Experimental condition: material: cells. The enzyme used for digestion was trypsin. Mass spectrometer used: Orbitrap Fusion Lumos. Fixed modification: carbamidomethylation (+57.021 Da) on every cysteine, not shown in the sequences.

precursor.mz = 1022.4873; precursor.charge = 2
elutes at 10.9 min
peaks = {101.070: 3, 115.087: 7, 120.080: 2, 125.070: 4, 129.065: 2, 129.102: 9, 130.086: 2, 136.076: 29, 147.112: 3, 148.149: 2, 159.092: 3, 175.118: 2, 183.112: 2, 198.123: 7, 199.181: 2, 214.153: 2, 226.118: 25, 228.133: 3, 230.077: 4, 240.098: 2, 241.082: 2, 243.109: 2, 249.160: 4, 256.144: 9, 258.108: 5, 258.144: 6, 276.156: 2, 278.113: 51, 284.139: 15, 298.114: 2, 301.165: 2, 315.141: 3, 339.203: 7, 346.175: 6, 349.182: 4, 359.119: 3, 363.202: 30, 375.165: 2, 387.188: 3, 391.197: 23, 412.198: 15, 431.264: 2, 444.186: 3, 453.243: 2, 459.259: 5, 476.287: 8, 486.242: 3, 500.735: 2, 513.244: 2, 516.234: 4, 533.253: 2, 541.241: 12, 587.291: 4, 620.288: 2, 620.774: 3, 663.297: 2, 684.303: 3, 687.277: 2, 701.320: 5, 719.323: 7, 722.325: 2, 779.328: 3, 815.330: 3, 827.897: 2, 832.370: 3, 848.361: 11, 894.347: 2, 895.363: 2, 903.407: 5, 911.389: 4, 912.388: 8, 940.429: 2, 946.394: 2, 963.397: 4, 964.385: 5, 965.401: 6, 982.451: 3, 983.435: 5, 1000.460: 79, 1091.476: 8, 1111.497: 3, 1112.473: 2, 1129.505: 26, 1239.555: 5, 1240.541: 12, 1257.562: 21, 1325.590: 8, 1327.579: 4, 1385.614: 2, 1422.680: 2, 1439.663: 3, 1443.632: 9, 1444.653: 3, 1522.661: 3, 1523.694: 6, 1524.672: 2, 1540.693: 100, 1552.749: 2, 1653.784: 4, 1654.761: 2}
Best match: GGYILPWQEPAMNTHSSR
Confidence in the match: 99%
PTMs: none
Chemical formula: C90H134N26O27S
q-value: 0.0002
Precursor neutral mass: 2042.960 Da
Peaks accounted for: 1540.693 is y13 | 1000.460 is y9 | 278.113 is b3 | 363.202 is a4 | 136.076 is immonium Y | 1129.505 is y10 | 391.197 is b4 | 1257.562 is y11 | 284.139 is internal PW | 412.198 is internal PWQ | 541.241 is internal PWQE | 1240.541 is y11-17 | 1443.632 is y12 | 256.144 is internal PW-28 | 983.435 is y9-17 | 258.108 is internal QE | 903.407 is y8 | 1239.555 is y11-18 | 349.182 is y3 | 1653.784 is y14 | 587.291 is y5 | 486.242 is y4 | 159.092 is immonium W | 684.303 is y6-17 | 101.070 is immonium Q | 620.774 is y11-17^2 | 982.451 is y9-18 | 1111.497 is y10-18 | 1439.663 is b13-18 | 832.370 is y7 | 444.186 is internal WQE | 240.098 is internal QE-18 | 500.735 is y9^2 | 175.118 is y1 | 722.325 is y12^2 | 1112.473 is y10-17